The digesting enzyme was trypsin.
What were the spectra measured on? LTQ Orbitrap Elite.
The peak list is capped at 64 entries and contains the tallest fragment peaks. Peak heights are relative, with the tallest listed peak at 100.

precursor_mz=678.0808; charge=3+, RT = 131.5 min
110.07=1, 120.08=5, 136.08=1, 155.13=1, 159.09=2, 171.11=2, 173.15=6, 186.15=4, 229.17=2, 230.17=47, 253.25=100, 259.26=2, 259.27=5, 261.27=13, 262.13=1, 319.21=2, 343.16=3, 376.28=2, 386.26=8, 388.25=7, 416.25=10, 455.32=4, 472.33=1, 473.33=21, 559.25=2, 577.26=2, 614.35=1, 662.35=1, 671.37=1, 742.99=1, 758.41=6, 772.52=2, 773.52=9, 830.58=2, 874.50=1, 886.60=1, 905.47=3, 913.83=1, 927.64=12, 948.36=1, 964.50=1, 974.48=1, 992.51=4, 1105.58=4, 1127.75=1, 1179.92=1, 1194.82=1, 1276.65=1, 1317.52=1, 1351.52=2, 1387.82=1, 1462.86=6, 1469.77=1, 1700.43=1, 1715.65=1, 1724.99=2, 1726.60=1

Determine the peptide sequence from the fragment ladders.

For the precursor at m/z 678.0808 in charge state 3+, the neutral mass is 2031.221 Da.

y ladder (C-terminus first), start = water + proton (19.018):
y1 376.28: +357.26 = K(+229.16)
y2 473.33: +97.05 = P
y3 830.58: +357.25 = K(+229.16)
y4 927.64: +97.06 = P
y6 1127.75: +200.11 = perhaps L/I + S, or T + V (order unknown)
The whole peptide (MH+) lies 904.48 above the last y ion, matching unidentified residues

Here is the b series, read from the N-terminus and starting from a proton (1.007):
b1 416.25: +415.24 = W with the terminal +229.16
b3 614.35: +198.10 = perhaps P + T (order unknown)
b4 671.37: +57.02 = G
b5 758.41: +87.04 = S
b6 905.47: +147.06 = F
b7 992.51: +87.04 = S
b8 1105.58: +113.07 = L/I

Combined: [+229.1629]-W[198.10]GSFSLPK[+229.1629]PK[+229.1629]. These steps give only the mass of each gap. Mass does not tell L from I, so L stands for either.

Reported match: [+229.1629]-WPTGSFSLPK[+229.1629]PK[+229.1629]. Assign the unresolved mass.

PT weighs 198.100, for the gap of 198.10.
Calculated mass 2031.213 Da; observed 2031.221 Da.

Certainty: very strong, 99%
Peaks accounted for: y_1 at 376.28 | y_2 at 473.33 | y_3 at 830.58 | y_4 at 927.64 | y_6 at 1127.75 | b_1 at 416.25 | b_3 at 614.35 | b_4 at 671.37 | b_5 at 758.41 | b_6 at 905.47 | b_7 at 992.51 | b_8 at 1105.58 | y_2-H2O at 455.32 | b_7-H2O at 974.48 | a_1 at 388.25 | int. PTGS at 343.16 | int. PTGSFS at 577.26 | imm. F at 120.08 | imm. W at 159.09 | intact tag at 230.17